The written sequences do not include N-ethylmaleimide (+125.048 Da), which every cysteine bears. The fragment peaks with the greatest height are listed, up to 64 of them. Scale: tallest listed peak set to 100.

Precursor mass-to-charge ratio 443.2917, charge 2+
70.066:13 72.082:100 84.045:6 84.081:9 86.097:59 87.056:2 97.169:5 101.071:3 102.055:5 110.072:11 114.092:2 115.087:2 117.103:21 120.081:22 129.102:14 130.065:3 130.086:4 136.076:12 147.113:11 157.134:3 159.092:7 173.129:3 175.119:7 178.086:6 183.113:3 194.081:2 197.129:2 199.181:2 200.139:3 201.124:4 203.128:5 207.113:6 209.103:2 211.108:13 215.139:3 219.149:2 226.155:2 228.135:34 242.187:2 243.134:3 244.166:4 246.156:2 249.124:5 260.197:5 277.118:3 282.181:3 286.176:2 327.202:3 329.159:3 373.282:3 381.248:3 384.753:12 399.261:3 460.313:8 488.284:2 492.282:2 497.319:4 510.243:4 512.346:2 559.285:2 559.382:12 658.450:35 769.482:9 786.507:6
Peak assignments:
72.08: immonium V
86.10: immonium L/I
658.45: y6
228.14: b2
129.10: y1-H2O
211.11: b2-NH3
384.75: y7-H2O++
559.38: y5
147.11: y1
84.08: immonium K-NH3
769.48: y7-NH3
460.31: y4
84.05: immonium Q-NH3
786.51: y7
260.20: y2
130.09: y1-NH3
201.12: internal SL
200.14: a2
101.07: immonium Q
373.28: y3
183.11: internal SL-H2O
173.13: internal SL-CO
399.26: internal VVSL
327.20: b3
286.18: internal VVS
242.19: y2-H2O
Peptide matches:
#1 VQVVSLLK: 0.99
Chemical formula: C41H76N10O11
Mass error: -0.7 ppm
Matched intensity: 66%
Species: Drosophila melanogaster
Observed mass: 884.569 Da

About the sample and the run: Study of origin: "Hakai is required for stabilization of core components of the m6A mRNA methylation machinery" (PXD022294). Source organism: Drosophila melanogaster. Experimental condition: strain: S2R+; material: cells; genotype: control knockdown (lacZ dsRNA). Proteolysis was carried out with trypsin. The mass spectrometer used was Q Exactive Plus, with HCD as the fragmentation method.